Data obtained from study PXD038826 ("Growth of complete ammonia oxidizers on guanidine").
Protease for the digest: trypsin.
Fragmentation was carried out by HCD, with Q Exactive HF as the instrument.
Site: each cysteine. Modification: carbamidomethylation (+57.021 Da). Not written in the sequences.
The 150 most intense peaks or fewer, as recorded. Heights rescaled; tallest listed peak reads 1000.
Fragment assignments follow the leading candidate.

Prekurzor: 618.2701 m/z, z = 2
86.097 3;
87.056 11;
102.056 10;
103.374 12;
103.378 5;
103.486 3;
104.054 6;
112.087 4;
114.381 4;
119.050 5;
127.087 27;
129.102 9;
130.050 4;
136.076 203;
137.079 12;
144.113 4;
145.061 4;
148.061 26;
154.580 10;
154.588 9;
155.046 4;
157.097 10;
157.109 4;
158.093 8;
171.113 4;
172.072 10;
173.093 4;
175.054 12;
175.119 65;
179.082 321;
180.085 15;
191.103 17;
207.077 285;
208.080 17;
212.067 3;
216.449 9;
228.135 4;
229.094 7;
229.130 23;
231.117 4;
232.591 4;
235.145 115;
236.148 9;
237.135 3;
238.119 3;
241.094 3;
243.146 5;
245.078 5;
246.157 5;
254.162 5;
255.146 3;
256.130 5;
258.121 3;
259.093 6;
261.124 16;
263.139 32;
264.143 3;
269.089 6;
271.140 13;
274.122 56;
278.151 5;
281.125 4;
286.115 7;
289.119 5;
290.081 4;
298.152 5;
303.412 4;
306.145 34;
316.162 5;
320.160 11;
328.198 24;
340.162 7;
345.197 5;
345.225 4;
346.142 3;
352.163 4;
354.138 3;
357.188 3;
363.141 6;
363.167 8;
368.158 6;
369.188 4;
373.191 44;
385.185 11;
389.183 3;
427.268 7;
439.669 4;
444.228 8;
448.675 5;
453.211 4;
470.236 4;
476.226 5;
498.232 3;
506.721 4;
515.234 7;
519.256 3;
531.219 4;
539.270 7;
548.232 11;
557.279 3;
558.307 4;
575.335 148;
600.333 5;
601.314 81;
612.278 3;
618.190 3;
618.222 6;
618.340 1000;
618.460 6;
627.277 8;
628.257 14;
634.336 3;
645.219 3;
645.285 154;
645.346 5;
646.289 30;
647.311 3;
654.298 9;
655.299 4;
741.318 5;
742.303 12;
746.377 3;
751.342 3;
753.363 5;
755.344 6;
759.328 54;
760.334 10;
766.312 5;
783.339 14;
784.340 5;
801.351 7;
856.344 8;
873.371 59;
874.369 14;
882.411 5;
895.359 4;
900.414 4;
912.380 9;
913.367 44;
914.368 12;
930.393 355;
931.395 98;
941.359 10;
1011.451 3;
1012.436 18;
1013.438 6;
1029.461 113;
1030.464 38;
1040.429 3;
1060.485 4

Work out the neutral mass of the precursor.
With 1.00728 as the proton mass, (m/z − 1.00728) × 2 = 1234.526 Da.

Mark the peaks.
N immonium (87.056) | E immonium (102.056) | R-NH3 immonium (112.087) | int. VG-CO (129.102) | y(1)-H2O (130.050) | Y immonium (136.076) | Y immonium M+1 (137.079) | y(1) (148.061) | int. VG (157.097) | int. GN (172.072) | a(1) (179.082) | a(1) M+1 (180.085) | b(1) (207.077) | b(1) M+1 (208.080) | int. NN (229.094) | int. DE (245.078) | int. PR (254.162) | y(2)-H2O (259.093) | int. VGN (271.140) | a(2) (278.151) | int. GNN (286.115) | b(2) (306.145) | b(3) (363.167) | int. PRD (369.188) | int. VGNN (385.185) | int. PRDE (498.232) | y(9)-NH3 2+ (506.721) | y(9) 2+ (515.234) | y(4) (548.232) | y(5)-H2O (627.277) | y(5)-NH3 (628.257) | y(5) (645.285) | y(5) M+1 (646.289) | y(6)-H2O (741.318) | y(6)-NH3 (742.303) | y(6) (759.328) | y(6) M+1 (760.334) | y(7)-NH3 (856.344) | y(7) (873.371) | y(7) M+1 (874.369) | y(8)-H2O (912.380) | y(8)-NH3 (913.367) | y(8)-NH3 M+1 (914.368) | y(8) (930.393) | y(8) M+1 (931.395) | y(9)-H2O (1011.451) | y(9)-NH3 (1012.436) | y(9)-NH3 M+1 (1013.438) | y(9) (1029.461) | y(9) M+1 (1030.464)

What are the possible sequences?
[+43.0058]-YVGNNPRDEE
ID confidence: probable, 90%

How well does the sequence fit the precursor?
Error +3.4 ppm vs. calculated m/z 618.2680.

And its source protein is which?
Uncharacterized protein (NITINOP_1656, A0A0S4KQJ4), residues 52 to 61.